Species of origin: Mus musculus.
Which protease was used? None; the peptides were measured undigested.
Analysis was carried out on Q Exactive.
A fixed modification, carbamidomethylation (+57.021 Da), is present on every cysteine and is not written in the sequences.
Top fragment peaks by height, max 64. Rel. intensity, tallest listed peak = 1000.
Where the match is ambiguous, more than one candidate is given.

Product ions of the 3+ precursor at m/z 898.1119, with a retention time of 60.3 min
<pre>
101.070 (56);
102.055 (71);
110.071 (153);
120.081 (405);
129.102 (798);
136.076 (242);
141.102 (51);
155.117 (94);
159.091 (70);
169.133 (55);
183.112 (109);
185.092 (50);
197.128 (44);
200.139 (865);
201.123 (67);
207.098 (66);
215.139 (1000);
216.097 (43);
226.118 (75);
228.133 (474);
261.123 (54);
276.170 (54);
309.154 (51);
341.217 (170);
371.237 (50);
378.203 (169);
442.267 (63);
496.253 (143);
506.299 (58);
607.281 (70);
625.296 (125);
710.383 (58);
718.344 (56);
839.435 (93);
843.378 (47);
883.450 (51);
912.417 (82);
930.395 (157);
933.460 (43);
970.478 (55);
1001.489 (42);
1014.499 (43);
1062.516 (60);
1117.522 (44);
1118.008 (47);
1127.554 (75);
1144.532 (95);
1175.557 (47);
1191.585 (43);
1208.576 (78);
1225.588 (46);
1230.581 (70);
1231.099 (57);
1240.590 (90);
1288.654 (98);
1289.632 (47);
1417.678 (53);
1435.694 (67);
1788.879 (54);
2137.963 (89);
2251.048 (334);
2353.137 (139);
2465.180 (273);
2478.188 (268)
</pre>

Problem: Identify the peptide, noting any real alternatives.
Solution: NILTTNTDGKTEFISSMEGFKYPV
Confidence in the match: secure, 99%

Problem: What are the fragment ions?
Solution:
* 102.055 = imm(E)
* 120.081 = imm(F)
* 136.076 = imm(Y)
* 183.112 = int. IS-H2O
* 197.128 = y2-H2O
* 200.139 = a2
* 201.123 = int. IS
* 215.139 = y2
* 216.097 = int. TN
* 228.133 = b2
* 261.123 = int. YP
* 276.170 = int. FK
* 341.217 = b3
* 378.203 = y3
* 442.267 = b4
* 496.253 = int. GFKY
* 506.299 = y4
* 710.383 = y6
* 718.344 = b13^2
* 839.435 = y7
* 970.478 = y8
* 1117.522 = y20-NH3^2
* 1144.532 = y10
* 1230.581 = b22-H2O^2
* 1231.099 = b22-NH3^2
* 1240.590 = y11-NH3
* 1288.654 = b12
* 1289.632 = y23^2
* 1417.678 = b13-H2O
* 1435.694 = b13
* 2251.048 = y20
* 2465.180 = y22
* 2478.188 = b22

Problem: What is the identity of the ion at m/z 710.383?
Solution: The signal at m/z 710.383 corresponds to y6, namely the last 6 residues (GFKYPV), charge 1+.